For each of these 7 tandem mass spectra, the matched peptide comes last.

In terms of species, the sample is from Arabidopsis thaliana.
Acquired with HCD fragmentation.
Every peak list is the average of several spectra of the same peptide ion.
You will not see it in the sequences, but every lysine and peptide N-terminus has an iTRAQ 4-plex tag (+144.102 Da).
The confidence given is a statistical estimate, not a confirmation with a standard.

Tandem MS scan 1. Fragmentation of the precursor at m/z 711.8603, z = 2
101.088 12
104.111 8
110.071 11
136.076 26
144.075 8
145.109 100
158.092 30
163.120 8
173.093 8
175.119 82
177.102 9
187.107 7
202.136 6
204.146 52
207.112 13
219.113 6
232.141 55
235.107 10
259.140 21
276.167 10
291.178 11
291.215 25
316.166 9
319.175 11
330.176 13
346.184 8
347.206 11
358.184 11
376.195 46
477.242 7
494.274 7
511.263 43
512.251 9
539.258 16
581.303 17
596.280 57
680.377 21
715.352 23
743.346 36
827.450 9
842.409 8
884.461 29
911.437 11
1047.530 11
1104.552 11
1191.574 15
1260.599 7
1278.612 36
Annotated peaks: y1 +R (175.119), y2 +T (276.167), y3 +A (347.206), y4 +F (494.274), y5 +S (581.303), y6 +V (680.377), y7 +F (827.450), y8 +G (884.461), y9 +Y (1047.530), y10 +G (1104.552), y11 +S (1191.574), b1 +S (232.141), b2 +S (319.175), b3 +G (376.195), b4 +Y (539.258), b5 +G (596.280), b6 +F (743.346), b7 +V (842.409), y1-NH3 (158.092), y2-NH3 (259.140), y3-NH3 (330.176), y4-NH3 (477.242), b3-H2O (358.184), b8-H2O (911.437), a1 (204.146), a2 (291.178), a4 (511.263), a6 (715.352), int. AT (173.093), int. VS (187.107), int. SF-CO (207.112), int. FA (219.113), int. SF (235.107), imm(Y) (136.076), tag ion (145.109)
Suggested sequence: SSGYGFVSFATR
Certainty: 0.99

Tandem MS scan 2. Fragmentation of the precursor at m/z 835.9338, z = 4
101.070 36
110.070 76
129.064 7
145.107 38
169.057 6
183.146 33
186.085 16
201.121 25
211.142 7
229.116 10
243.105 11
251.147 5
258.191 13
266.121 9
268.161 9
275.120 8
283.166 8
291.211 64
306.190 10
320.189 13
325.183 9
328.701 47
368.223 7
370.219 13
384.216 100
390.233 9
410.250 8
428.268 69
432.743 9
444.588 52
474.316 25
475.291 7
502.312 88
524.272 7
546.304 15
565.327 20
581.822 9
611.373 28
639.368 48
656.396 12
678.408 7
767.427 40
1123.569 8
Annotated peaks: y1 +K (291.211), y2 +H (428.268), y3 +H (565.327), y3++ (283.166), y4 +L (678.408), y8 (1123.569), b1 +I (258.191), b3 +MI (502.312), b4 +H (639.368), b4++ (320.189), b5 +Q (767.427), b5++ (384.216), b6++ +P (432.743), b9++ +LGG (546.304), b10++ +A (581.822), a3 (474.316), a4 (611.373), int. GA (129.064), int. PL-CO (183.146), int. QG (186.085), int. DI-CO (201.121), int. PL (211.142), int. DI (229.116), int. QGG (243.105), int. IH (251.147), int. HQ (266.121), int. PLG (268.161), int. HH (275.120), int. PLGG (325.183), int. PLGGAQ (524.272), imm(Q) (101.070), imm(H) (110.070), tag ion (145.107)
Suggested sequence: IMIHQPLGGAQGGQTDIDIQANEMLHHK
Certainty: 0.90

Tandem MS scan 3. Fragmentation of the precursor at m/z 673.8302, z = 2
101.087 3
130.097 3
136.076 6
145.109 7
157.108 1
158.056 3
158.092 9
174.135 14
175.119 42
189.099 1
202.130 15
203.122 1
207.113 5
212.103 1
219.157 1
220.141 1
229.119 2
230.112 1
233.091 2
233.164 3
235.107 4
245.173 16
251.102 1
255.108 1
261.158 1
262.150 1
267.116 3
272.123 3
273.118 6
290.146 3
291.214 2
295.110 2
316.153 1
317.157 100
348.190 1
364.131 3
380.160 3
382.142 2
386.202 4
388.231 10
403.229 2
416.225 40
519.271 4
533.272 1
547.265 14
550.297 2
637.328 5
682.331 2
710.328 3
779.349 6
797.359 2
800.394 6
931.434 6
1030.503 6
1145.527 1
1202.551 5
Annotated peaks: y1 +R (175.119), y2 +D (290.146), y3 +L (403.229), y4 +F (550.297), y5 +S (637.328), y6 +Y (800.394), y7 +M (931.434), y8 +V (1030.503), y9 +D (1145.527), b1 +G (202.130), b2 +D (317.157), b3 +V (416.225), b4 +M (547.265), b5 +Y (710.328), b6 +S (797.359), y1-H2O (157.108), y1-NH3 (158.092), y2-NH3 (273.118), y3-NH3 (386.202), y4-NH3 (533.272), b6-H2O (779.349), a1 (174.135), a3 (388.231), a4 (519.271), a5 (682.331), int. SF-CO (207.113), int. LD (229.119), int. YS-H2O (233.091), int. FL-CO (233.164), int. SF (235.107), int. YS (251.102), int. FL (261.158), int. MY-CO (267.116), int. MY (295.110), int. SFL (348.190), int. MYS-H2O (364.131), int. MYS (382.142), imm(Y) (136.076), tag ion (145.109)
Suggested sequence: GDVMYSFLDR
Certainty: 0.99

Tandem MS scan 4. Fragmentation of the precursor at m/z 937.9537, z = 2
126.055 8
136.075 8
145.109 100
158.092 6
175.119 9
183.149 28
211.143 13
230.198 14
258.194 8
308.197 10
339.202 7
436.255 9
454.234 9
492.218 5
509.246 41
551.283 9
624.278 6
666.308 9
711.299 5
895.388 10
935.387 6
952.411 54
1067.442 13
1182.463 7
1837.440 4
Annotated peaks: y1 +R (175.119), y4 +NYG (509.246), y5 +D (624.278), y6 +S (711.299), y8 +PS (895.388), y9 +G (952.411), y10 +D (1067.442), y11 +D (1182.463), b1 +L (258.194), y1-NH3 (158.092), y4-NH3 (492.218), y9-NH3 (935.387), a1 (230.198), int. PL-CO (183.149), int. PL (211.143), int. PPL (308.197), int. PLQ (339.202), int. PPLQ (436.255), int. PLQD (454.234), int. PPLQD (551.283), int. PPLQDD (666.308), imm(Y) (136.075), tag ion (145.109)
Suggested sequence: LPPLQDDGPSSDNYGR
Certainty: 0.99

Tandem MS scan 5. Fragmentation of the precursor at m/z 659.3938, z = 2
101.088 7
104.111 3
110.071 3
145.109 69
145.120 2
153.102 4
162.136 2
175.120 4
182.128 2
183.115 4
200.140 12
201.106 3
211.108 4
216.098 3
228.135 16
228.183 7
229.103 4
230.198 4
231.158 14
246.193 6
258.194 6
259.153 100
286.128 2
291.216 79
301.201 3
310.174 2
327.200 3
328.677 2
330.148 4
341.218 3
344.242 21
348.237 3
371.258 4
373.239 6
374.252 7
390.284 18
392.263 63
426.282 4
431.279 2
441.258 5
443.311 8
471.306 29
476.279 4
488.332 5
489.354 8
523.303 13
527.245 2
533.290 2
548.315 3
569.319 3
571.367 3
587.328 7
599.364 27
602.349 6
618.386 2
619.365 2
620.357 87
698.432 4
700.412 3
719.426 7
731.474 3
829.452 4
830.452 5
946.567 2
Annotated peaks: y1 +K (291.216), y2 +T (392.263), y3 +M (523.303), y4 +P (620.357), y5 +V (719.426), b1 +N (259.153), b3 +IV (471.306), b4 +Q (599.364), b5 +V (698.432), y2-H2O (374.252), y4-H2O (602.349), y6-NH3 (830.452), a1 (231.158), a2 (344.242), a3 (443.311), a4 (571.367), int. VQ-CO (200.140), int. PM-CO (201.106), int. VQ (228.135), int. PM (229.103), int. VQV (327.200), int. PMT (330.148), int. IVQ (341.218), tag ion (145.109)
Suggested sequence: NIVQVPMTK
Certainty: 0.99

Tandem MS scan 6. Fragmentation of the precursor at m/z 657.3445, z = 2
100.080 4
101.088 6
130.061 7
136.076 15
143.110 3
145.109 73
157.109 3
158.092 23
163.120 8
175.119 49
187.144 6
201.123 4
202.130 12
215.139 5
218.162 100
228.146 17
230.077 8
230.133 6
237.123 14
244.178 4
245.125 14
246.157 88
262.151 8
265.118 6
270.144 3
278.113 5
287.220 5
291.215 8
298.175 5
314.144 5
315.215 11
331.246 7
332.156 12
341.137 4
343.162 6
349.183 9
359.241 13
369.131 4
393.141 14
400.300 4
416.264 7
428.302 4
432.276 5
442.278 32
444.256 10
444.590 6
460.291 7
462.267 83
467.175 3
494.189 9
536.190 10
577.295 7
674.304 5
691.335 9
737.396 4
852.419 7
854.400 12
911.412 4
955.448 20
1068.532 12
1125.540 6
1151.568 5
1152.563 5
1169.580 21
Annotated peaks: y1 +R (175.119), y2 +S (262.151), y3 +S (349.183), y4 +L (462.267), y5 +D (577.295), y6 +N (691.335), y7 +Y (854.400), y8 +T (955.448), y9 +I (1068.532), b1 +T (246.157), b2 +I (359.241), b3 +T (460.291), b5 +YN (737.396), b6 +D (852.419), y1-H2O (157.109), y1-NH3 (158.092), y2-NH3 (245.125), y3-NH3 (332.156), y4-H2O (444.256), y6-NH3 (674.304), b3-H2O (442.278), a1 (218.162), a2 (331.246), int. IT-CO (187.144), int. LS (201.123), int. IT (215.139), int. ND (230.077), int. TY-CO (237.123), int. TY (265.118), int. YN (278.113), int. NDL (343.162), int. YND (393.141), int. TYND (494.189), imm(Y) (136.076), tag ion (145.109)
Suggested sequence: TITYNDLSSR
Certainty: 0.99

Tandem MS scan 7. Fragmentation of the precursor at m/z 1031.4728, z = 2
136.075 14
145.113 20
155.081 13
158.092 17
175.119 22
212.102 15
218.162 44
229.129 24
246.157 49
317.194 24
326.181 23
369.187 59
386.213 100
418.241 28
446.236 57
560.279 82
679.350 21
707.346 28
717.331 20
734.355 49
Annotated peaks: y1 +R (175.119), y4 +PGG (386.213), y7 +QGY (734.355), b1 +T (246.157), b2 +A (317.194), b3 +E (446.236), b4 +N (560.279), b5 +F (707.346), y1-NH3 (158.092), y4-NH3 (369.187), y7-NH3 (717.331), a1 (218.162), a3 (418.241), a5 (679.350), int. PG (155.081), int. PGG (212.102), imm(Y) (136.075)
Suggested sequence: TAENFANYTGDQGYPGGR
Certainty: 0.90